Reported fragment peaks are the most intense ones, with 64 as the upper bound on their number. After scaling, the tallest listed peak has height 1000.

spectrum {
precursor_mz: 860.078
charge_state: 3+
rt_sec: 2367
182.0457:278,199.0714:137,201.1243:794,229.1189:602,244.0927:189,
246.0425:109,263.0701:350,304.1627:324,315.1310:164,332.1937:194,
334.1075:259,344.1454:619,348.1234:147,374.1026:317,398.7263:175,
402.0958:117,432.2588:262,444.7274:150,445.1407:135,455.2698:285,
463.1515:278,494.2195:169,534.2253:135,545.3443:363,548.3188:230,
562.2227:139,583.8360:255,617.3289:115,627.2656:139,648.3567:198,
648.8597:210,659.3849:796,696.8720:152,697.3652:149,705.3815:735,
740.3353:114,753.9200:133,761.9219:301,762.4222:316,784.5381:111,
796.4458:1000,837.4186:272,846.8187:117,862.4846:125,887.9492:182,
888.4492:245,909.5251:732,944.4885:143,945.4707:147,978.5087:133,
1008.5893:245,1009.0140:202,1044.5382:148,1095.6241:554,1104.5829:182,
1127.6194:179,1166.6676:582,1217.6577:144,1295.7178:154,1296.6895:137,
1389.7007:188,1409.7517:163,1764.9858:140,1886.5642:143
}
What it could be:
1. VEDM(ox)AELTC(triox)LNEASVLHNLKER (confidence 90%)
Modifications: oxidation on M4 and trioxidation on C9
Calculated mass: 2577.2051 Da
Matched intensity: 77%
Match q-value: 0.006
Protein match: Myosin-9 (MYH9, P35579)
Residues: 83-104
Neutral mass: 2577.212 Da
Residues the ladder does not order: V1-E2, E21-R22
Assigned peaks: {"a_2": 201.1243, "b_2": 229.1189, "int(NE)": 244.0927, "int(DM(ox))": 263.0701, "y_2": 304.1627, "int(NEA)": 315.1310, "int(DM(ox)A)": 334.1075, "b_3": 344.1454, "int(M(ox)AE)": 348.1234, "y_6 2+": 398.7263, "y_3": 432.2588, "y_7 2+": 455.2698, "int(EDM(ox)A)": 463.1515, "a_5": 534.2253, "y_4": 545.3443, "y_9 2+": 548.3188, "b_5": 562.2227, "y_10 2+": 583.8360, "b_6-CH4SO": 627.2656, "y_11 2+": 648.3567, "y_11 2+ 13C": 648.8597, "y_5": 659.3849, "y_12-NH3 2+": 696.8720, "y_12 2+": 705.3815, "y_13 2+": 761.9219, "y_13 2+ 13C": 762.4222, "y_6": 796.4458, "y_14 2+": 837.4186, "y_15 2+": 887.9492, "y_15 2+ 13C": 888.4492, "y_7": 909.5251, "y_16 2+": 944.4885, "y_8": 1008.5893, "y_17 2+": 1009.0140, "y_18 2+": 1044.5382, "y_9": 1095.6241, "y_10": 1166.6676, "y_11": 1295.7178, "y_12": 1409.7517}

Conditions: The analysed material came from Homo sapiens. Recorded for this sample: material: primary hepatic stellate cells; treatment: vehicle (PBS); time: 2 h; extract: anti-His tag co-immunoprecipitation. Digested with trypsin. Instrument: Orbitrap Fusion (fragmentation by HCD).